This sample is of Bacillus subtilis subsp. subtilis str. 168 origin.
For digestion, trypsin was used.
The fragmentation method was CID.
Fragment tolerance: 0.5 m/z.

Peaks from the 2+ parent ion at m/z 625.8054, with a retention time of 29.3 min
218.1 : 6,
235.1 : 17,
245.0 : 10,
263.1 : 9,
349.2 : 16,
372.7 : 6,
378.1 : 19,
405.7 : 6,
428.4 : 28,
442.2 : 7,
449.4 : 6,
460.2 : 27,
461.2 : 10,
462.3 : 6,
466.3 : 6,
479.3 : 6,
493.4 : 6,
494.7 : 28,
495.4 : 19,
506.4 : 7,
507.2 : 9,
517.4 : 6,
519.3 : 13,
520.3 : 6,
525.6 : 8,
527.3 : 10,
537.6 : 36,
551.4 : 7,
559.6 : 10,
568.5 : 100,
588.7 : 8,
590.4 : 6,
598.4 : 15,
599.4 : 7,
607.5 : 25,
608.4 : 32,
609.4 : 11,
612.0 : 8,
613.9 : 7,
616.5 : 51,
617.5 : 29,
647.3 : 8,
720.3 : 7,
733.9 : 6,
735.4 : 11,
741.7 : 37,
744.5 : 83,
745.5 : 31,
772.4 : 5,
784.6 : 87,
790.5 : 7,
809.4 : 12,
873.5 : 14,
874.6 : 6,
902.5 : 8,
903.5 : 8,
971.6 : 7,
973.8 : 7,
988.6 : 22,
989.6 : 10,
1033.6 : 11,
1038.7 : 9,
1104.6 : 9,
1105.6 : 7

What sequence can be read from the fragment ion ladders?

The precursor at m/z 625.8054 with charge 2+ has a neutral mass of 1249.596 Da.

y ladder, read from the C-terminal end, beginning with water plus a proton (19.018):
y2 218.1: +199.1 = possibly A + K/Q
y3 349.2: +131.1 = M
y4 462.3: +113.1 = L/I
y5 519.3: +57.0 = G
y6 647.3: +128.0 = K/Q
y7 744.5: +97.2 = P
y8 873.5: +129.0 = E
y9 988.6: +115.1 = D
Delta mass, final y ion to intact peptide (MH+): 262.0 = possibly D + F, or D + M(+15.99), or M + M, or V + Y

b series | from N-terminus | start H+ (1.007):
b2 263.1: +262.1 = possibly D + F, or D + M(+15.99), or M + M, or V + Y
b3 378.1: +115.0 = D
b4 507.2: +129.1 = E
b(n) 902.5: +395.3 = a gap of unknown composition
b(n) 1033.6: +131.1 = M
b(n) 1104.6: +71.0 = A
Delta (MH+ - H2O - last b): 128.0 = K/Q

Sequence with mass gaps: {262.1}DEP(K/Q)GLMA(K/Q). L is written for L/I.

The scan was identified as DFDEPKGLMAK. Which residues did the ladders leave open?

DF weighs 262.095, for the gap of 262.1.
The whole peptide comes to 1249.601 Da, against 1249.596 measured.

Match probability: 99%
Peaks accounted for: 218.1 = y2, 235.1 = a2, 245.0 = b2-H2O, 263.1 = b2, 349.2 = y3, 372.7 = y7++, 378.1 = b3, 428.4 = y8-H2O++, 462.3 = y4, 479.3 = a4, 507.2 = b4, 519.3 = y5, 520.3 = y5 13C, 568.5 = y10++, 616.5 = parent-H2O++, 647.3 = y6, 744.5 = y7, 745.5 = y7 13C, 772.4 = b7-NH3, 873.5 = y8, 874.6 = y8 13C, 902.5 = b8, 971.6 = y9-NH3, 988.6 = y9, 989.6 = y9 13C, 1033.6 = b9, 1104.6 = b10, 1105.6 = b10 13C